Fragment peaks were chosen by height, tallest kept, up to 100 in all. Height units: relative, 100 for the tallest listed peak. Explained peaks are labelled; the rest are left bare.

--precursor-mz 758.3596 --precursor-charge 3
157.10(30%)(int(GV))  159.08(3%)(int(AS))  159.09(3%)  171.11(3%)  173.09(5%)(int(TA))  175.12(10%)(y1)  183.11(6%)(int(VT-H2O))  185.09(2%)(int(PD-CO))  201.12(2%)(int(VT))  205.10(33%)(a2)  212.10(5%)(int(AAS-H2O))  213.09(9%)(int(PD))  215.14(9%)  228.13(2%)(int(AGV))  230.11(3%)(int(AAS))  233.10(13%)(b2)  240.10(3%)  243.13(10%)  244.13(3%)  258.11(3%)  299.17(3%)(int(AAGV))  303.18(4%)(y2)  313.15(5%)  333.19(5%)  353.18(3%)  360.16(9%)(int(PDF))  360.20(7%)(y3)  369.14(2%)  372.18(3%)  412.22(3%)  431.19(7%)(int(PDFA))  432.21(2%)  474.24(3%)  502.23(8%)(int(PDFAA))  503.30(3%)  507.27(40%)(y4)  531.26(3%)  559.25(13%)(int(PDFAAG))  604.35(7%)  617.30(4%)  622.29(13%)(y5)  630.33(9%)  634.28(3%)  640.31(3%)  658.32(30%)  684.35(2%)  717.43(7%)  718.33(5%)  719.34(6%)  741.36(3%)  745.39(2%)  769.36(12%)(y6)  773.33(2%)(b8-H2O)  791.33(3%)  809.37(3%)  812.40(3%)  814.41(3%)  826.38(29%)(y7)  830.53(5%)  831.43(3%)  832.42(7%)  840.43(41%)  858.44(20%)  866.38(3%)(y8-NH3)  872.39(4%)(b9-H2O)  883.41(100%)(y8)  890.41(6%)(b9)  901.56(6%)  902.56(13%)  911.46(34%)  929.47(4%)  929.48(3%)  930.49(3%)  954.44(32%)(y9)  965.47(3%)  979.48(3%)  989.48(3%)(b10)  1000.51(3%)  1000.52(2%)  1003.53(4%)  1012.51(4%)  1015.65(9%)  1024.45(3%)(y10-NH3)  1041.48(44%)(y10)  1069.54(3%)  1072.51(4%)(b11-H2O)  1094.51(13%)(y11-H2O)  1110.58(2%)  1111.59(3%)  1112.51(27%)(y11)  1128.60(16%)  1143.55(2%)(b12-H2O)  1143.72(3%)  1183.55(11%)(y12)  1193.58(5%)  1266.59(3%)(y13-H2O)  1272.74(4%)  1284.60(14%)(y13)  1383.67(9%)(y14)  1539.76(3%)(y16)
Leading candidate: TMPDFAAGVVTAASAGGFDFGQR, confident
Modified residues: none
Calculated monoisotopic mass: 2272.0583 Da
Intensity explained: 60%
Backbone bonds with an ion: 16 of 22
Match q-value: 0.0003
Protein: Actinorhodin polyketide putative beta-ketoacyl synthase 2 (SRIMR7_02400, A0ABY3YSM7)
Location: 110-132
Organism: Streptomyces rimosus
Precursor neutral mass: 2272.057 Da

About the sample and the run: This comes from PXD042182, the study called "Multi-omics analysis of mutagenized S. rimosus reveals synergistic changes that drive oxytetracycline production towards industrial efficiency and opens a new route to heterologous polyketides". Biological source: Streptomyces rimosus subsp. rimosus. Sample details: material: cells. The peptides result from digestion with trypsin. Spectra from Q Exactive HF. Fragments with a clear isotope pattern were recalculated as singly charged ions.